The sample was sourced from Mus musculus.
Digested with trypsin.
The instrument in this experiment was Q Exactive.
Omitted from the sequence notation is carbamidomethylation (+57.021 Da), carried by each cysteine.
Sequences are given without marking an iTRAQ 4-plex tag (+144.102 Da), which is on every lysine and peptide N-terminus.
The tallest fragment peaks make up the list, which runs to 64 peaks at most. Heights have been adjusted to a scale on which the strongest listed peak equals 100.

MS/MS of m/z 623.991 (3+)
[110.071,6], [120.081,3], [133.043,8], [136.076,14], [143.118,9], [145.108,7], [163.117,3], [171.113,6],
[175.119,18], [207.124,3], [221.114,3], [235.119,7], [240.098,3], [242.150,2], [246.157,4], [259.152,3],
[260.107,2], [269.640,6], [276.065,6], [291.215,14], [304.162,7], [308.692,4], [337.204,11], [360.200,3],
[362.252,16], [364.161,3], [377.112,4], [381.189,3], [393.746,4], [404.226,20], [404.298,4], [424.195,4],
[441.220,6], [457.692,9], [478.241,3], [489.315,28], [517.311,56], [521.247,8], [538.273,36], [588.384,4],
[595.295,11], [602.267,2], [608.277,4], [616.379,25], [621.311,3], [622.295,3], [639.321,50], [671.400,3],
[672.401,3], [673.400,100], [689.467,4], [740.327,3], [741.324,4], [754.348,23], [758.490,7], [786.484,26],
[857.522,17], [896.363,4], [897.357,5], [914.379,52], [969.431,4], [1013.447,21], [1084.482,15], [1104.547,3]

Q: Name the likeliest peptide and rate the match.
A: TTGLVGLAVCDTPHER, high, 99%

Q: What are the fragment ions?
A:
ion	m/z
imm H	110.07
imm C(cam)	133.04
internal GL-CO	143.12
intact tag	145.11
internal GL	171.11
y1	175.12
internal PH-CO	207.12
y3²⁺	221.11
internal PH	235.12
internal GLA	242.15
b1	246.16
internal VC	260.11
y4²⁺	269.64
internal CD	276.07
y2	304.16
internal PHE	364.16
internal CDT	377.11
b3	404.23
y3-NH3	424.20
y3	441.22
y7²⁺	457.69
a4	489.32
b4	517.31
y4-NH3	521.25
y4	538.27
a5	588.38
b5	616.38
y5-H2O	621.31
y5-NH3	622.30
y5	639.32
b6	673.40
y6	754.35
a7	758.49
b7	786.48
b8	857.52
y7-H2O	896.36
y7-NH3	897.36
y7	914.38
y8	1013.45
y9	1084.48

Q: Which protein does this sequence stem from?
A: NADH dehydrogenase [ubiquinone] 1 alpha subcomplex subunit 5 (Ndufa5, Q9CPP6), residues 8 to 23.